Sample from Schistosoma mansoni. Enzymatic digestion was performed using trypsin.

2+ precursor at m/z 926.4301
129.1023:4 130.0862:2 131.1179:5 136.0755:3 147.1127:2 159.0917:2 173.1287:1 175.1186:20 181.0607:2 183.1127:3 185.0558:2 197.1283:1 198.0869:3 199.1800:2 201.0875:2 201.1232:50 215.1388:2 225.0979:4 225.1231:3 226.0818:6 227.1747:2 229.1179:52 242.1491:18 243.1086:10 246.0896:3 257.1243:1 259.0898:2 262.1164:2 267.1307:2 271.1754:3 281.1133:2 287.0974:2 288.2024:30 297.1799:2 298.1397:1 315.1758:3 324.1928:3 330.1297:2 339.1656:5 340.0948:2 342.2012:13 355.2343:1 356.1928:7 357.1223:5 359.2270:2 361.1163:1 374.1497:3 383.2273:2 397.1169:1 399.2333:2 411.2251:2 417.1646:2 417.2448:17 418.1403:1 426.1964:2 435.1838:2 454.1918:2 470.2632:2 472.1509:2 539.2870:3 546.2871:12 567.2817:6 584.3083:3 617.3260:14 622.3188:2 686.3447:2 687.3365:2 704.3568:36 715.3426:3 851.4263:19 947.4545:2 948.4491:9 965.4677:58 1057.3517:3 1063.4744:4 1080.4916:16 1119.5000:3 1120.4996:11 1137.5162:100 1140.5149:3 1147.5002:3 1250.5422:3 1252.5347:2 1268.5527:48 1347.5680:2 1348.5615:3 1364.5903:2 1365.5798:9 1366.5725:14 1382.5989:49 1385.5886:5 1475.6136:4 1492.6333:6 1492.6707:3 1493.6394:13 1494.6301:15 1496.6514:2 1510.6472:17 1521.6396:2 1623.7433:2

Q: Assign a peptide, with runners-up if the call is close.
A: DLLQNMGDNFSAEEIR (secure, 99%)

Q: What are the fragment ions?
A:
  1137.5162 y10
  965.4677 y8
  229.1179 b2
  201.1232 a2
  1382.5989 y12
  1268.5527 y11
  704.3568 y6
  288.2024 y2
  175.1186 y1
  851.4263 y7
  242.1491 int(LQ)
  1510.6472 y13
  417.2448 y3
  1080.4916 y9
  1494.6301 y13-NH3 iso1
  617.3260 y5
  1366.5725 y12-NH3 iso1
  342.2012 b3
  1493.6394 y13-NH3
  546.2871 y4
  243.1086 int(QN)
  1365.5798 y12-NH3
  948.4491 y8-NH3
  356.1928 int(LQN)
  1492.6333 y13-H2O
  567.2817 b5-NH3
  1063.4744 y9-NH3
  715.3426 b6
  1250.5422 y11-H2O
  1119.5000 y10-H2O
  584.3083 b5
  271.1754 y2-NH3
  324.1928 b3-H2O
  246.0896 int(NM)
  374.1497 int(QNM)
  470.2632 b4
  199.1800 int(LL-CO)
  947.4545 y8-H2O
  1623.7433 y14
  687.3365 y6-NH3
  259.0898 int(EE)
  686.3447 y6-H2O
  262.1164 int(NF)
  330.1297 int(AEE)
  227.1747 int(LL)
  1364.5903 y12-H2O
  399.2333 y3-H2O
  435.1838 int(FSAE)
  287.0974 int(GDN)
  201.0875 int(AE)
  418.1403 int(NMGD)
  355.2343 int(LLQ)

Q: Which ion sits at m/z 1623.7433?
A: The peak at m/z 1623.7433 is assigned to y14, which represents the last 14 residues (LQNMGDNFSAEEIR), charge 1+.

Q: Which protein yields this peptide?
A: Myosin regulatory light chain, putative (G4LUD9), residues 156 to 171.

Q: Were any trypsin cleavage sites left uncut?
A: No site was missed.

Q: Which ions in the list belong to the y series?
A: y1, y2, y3, y4, y5, y6, y7, y8, y9, y10, y11, y12, y13 and y14.